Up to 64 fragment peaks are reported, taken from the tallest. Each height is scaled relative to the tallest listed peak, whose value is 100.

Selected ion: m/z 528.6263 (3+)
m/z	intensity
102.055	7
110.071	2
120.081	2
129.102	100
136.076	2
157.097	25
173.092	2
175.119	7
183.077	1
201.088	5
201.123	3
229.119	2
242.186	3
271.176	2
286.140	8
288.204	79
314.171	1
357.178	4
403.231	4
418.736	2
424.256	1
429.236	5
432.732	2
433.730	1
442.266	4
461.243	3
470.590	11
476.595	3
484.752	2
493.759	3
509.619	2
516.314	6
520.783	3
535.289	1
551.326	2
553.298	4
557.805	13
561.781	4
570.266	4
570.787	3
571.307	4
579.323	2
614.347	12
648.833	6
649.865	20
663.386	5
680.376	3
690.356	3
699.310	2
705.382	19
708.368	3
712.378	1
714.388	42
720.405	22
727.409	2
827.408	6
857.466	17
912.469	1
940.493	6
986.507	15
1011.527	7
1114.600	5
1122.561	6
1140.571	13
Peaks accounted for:
ion	m/z
y1+ +R	175.119
y2+ +I	288.204
y3+ +D	403.231
y4+ +L	516.314
y5+ +F	663.386
y6+ +G	720.405
y7+ +H	857.466
y7++	429.236
y8+ +E	986.507
y8++	493.759
y9+ +K	1114.600
y9++	557.805
y10++ +L	614.347
y11++ +A	649.865
y12++ +E	714.388
y12+++	476.595
y13+++ +V	509.619
b2+ +GV	157.097
b3+ +E	286.140
b4+ +A	357.178
b8++	432.732
b9++ +G	461.243
b12++ +FLD	648.833
b13++ +I	705.382
y2-NH3+	271.176
y8-H2O++	484.752
a2+	129.102
EA-CO internal	173.092
EA-H2O internal	183.077
EA internal	201.088
VE-CO internal	201.123
VE internal	229.119
LK internal	242.186
EAL internal	314.171
EALK internal	442.266
imm E	102.055
imm H	110.071
imm F	120.081
Best hit: GVEALKEHGFLDIR
Reliability: near certain
Modified residues: none
Precursor error: +6.5 ppm
Matched intensity: 82%
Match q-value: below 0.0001
Source protein: SAM (And some other nucleotide) binding motif (MMP1375, Q6LXH6)
Protein positions: 222-235
Taxon: Methanococcus maripaludis
Stretches of unproven order: none

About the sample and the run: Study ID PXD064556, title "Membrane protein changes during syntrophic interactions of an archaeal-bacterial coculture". Organisms in this study: Nitratidesulfovibrio vulgaris str. Hildenborough and Methanococcus maripaludis S2. Sample conditions: treatment: monoculture; material: whole cells; medium: CCMA medium, anaerobic, 37 °C; time: stationary phase. Digested with trypsin. Tandem mass spectra were obtained on Orbitrap Exploris 480 by means of HCD fragmentation.